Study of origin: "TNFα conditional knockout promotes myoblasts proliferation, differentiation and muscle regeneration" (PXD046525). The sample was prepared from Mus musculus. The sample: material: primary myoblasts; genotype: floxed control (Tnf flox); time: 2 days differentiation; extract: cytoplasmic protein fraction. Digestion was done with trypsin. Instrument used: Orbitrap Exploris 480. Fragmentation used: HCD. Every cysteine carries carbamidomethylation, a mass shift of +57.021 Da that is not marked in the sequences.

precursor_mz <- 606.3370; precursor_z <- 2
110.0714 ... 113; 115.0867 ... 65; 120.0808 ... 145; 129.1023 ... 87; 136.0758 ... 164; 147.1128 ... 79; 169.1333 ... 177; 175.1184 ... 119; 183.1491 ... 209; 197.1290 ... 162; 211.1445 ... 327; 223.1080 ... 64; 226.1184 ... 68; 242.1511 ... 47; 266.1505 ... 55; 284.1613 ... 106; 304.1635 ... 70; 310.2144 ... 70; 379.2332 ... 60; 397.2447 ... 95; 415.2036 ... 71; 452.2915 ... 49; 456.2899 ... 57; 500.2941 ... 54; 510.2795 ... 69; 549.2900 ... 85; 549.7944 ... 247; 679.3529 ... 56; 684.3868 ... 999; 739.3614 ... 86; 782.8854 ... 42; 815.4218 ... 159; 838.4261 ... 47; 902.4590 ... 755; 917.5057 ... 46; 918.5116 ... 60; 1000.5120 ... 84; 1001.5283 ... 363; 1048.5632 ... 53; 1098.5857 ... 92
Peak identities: y1+ at 175.1184, y4+ at 456.2899, y6+ at 684.3868, y7+ at 815.4218, y8+ at 902.4590, y9+ at 1001.5283, y10+ at 1098.5857, y10++ at 549.7944, b2+ at 211.1445, b3+ at 310.2144, b4+ at 397.2447, b4-H2O+ at 379.2332, b5-H2O+ at 510.2795, a2+ at 183.1491, int. PV-CO at 169.1333, int. PV at 197.1290, int. PVS-H2O at 266.1505, int. PVS at 284.1613, int. PVSM at 415.2036
Call: LPVSMPMPIAR
Confidence: 99%
PTMs: none
Calculated mass: 1210.6566 Da
Mass error: +2.3 ppm
Backbone bonds with an ion: 7 of 10
Observed mass: 1210.659 Da
Residues whose order the peaks leave open: P6-M7, P8-A10